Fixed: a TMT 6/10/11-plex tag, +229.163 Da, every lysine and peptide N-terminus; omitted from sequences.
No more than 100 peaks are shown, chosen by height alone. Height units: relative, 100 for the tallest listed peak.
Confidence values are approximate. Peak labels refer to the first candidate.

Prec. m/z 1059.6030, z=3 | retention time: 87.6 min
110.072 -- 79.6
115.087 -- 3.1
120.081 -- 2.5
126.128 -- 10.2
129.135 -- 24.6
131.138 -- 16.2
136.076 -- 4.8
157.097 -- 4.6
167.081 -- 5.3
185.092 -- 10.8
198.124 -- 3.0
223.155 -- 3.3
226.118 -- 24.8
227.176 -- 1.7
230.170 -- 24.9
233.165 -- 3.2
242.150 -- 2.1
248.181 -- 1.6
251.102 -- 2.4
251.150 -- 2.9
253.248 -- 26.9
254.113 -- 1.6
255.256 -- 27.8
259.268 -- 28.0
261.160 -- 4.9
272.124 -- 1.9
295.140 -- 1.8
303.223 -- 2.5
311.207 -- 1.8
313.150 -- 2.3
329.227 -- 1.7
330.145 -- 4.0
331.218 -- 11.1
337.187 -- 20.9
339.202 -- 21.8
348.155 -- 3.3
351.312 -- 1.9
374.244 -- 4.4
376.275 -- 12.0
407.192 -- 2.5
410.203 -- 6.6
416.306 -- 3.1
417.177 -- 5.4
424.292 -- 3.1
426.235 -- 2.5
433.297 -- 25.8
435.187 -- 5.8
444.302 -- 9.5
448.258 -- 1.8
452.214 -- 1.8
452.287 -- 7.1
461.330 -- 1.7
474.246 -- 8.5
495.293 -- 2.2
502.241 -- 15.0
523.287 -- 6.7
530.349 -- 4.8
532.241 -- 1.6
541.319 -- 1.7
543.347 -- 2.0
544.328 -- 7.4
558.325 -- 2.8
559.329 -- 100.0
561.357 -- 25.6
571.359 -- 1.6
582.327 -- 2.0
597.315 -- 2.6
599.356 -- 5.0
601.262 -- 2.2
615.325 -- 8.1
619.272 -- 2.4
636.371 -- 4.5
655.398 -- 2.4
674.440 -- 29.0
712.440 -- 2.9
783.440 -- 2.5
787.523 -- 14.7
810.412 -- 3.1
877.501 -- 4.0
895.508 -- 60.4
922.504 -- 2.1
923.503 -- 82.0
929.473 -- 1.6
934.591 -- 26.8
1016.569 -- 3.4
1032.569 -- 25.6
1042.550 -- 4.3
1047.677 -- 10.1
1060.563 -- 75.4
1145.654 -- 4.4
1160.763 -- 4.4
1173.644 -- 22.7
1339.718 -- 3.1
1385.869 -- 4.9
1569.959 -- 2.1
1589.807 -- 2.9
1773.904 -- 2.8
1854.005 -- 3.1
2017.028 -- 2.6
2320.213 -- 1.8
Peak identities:
y1	376.275
y2	433.297
y3	561.357
y4	674.440
y5	787.523
y6	934.591
y7	1047.677
y8	1160.763
y10	1385.869
y12	1569.959
b1	331.218
b2	444.302
b3	559.329
b6	810.412
b7	923.503
b9	1173.644
b17	2017.028
y3-H2O	543.347
y3-NH3	544.328
b3-H2O	541.319
b8-H2O	1042.550
b11-H2O	1339.718
b13-H2O	1589.807
b15-H2O	1773.904
a1	303.223
a2	416.306
a7	895.508
a9	1145.654
int(PS-CO)	157.097
int(PS-H2O)	167.081
int(PS)	185.092
int(PQ-CO)	198.124
int(LH-CO)	223.155
int(PQ)	226.118
int(LI)	227.176
int(IF-CO)	233.165
int(QL)	242.150
int(SY)	251.102
int(LH)	251.150
int(SPS-H2O)	254.113
int(IF)	261.160
int(SPS)	272.124
int(SPQ-H2O)	295.140
int(SPQ)	313.150
int(PSY-H2O)	330.145
int(PQL)	339.202
int(PSY)	348.155
int(LIF)	374.244
int(PSPQ)	410.203
int(SPQL)	426.235
int(PSYS)	435.187
int(PQLI)	452.287
int(PN(-17.03)GLH)	502.241
int(PSPQL)	523.287
int(PSYSP)	532.241
int(PQLIF)	599.356
int(PN(-17.03)GLHL)	615.325
int(PSYSPS)	619.272
int(PSPQLI)	636.371
int(PQLIFI)	712.440
imm. H	110.072
imm. F	120.081
imm. Y	136.076
whole tag	230.170
reporter ion	126.128
reporter ion	129.135
reporter ion	131.138
Leading candidate: TIDPN(-17.03)GLHLPSYSPSPQLIFIIQGK - likely

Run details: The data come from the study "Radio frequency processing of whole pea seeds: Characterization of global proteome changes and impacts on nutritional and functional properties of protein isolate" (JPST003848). The origin of the sample is Lathyrus oleraceus subsp. oleraceus. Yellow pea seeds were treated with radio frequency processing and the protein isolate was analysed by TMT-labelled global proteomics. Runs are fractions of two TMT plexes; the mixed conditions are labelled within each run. Sample conditions: material: seed protein isolate. Peptides were generated by digestion with trypsin. Which instrument? Q Exactive.